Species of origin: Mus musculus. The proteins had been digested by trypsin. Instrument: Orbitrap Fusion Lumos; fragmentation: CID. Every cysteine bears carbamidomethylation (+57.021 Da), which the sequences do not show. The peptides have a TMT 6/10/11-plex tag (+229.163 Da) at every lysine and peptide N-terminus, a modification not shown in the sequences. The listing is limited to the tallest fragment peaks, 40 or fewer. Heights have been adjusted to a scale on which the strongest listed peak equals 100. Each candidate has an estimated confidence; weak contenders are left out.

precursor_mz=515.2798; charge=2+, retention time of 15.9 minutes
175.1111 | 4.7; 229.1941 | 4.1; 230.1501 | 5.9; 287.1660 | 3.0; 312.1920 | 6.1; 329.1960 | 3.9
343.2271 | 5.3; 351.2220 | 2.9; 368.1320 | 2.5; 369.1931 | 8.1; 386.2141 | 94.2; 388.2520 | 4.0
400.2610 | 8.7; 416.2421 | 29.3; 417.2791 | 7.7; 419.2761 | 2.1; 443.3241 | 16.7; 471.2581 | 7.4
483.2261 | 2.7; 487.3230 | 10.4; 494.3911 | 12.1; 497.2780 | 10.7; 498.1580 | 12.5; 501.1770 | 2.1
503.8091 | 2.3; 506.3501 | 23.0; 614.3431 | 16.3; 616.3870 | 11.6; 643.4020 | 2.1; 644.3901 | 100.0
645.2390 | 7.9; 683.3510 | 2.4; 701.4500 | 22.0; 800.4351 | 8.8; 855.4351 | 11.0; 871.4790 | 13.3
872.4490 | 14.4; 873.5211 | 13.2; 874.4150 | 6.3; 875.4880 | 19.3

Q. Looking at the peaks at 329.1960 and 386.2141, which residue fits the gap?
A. The residue matching the gap of 57.0181 is glycine (G), residue mass 57.0215.

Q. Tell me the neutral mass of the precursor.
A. 1028.545 Da, where the mass equals 2 times (m/z − 1.00728).

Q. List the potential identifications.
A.
1. GEVEGPGR | 98%

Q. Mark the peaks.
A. y3 (329.20); y4-NH3 (369.19); y4 (386.21); a2 (388.25); b2 (416.24); a3 (487.32); b3-H2O (497.28); y6 (614.34); b5-H2O (683.35); b7 (855.44)

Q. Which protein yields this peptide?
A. Periaxin (Prx, O55103), residues 894 to 901.

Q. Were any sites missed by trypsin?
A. No, none.

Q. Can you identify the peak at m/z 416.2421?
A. At m/z 416.2421: b2, corresponding to the first 2 residues (GE), charge 1+.